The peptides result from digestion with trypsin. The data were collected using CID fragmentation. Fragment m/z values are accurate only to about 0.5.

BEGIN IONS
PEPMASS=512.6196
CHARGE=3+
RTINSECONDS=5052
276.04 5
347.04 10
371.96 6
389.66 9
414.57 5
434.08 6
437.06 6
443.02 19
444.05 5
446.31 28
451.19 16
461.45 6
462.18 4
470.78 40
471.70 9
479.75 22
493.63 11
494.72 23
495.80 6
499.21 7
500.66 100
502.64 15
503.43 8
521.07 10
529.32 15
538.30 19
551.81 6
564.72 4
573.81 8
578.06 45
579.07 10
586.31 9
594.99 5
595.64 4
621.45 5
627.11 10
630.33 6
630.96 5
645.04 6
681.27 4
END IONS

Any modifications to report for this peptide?
No, none.

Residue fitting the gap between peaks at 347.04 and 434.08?
Gap 87.04: serine (S), residue mass 87.03.

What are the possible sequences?
EFLAALLSLGSSATR
Conf.: confident
Alternative assignments: none in contention

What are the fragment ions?
y2 at 276.04 | y3 at 347.04 | y8^2+ at 389.66 | y4 at 434.08 | b4-H2O at 443.02 | b4-H2O 13C at 444.05 | y9^2+ at 446.31 | b9-H2O^2+ at 470.78 | b9^2+ at 479.75 | y10^2+ at 502.64 | y5 at 521.07 | y11-H2O^2+ at 529.32 | y11^2+ at 538.30 | b11^2+ at 551.81 | y12^2+ at 573.81 | y6 at 578.06 | y6 13C at 579.07 | b12-H2O^2+ at 586.31 | b6-H2O at 627.11 | y13^2+ at 630.33 | b14^2+ at 681.27

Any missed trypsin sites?
Missed sites: 0.

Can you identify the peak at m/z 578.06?
The identity of the m/z 578.06 peak is y6: the last 6 residues (GSSATR), charge 1+.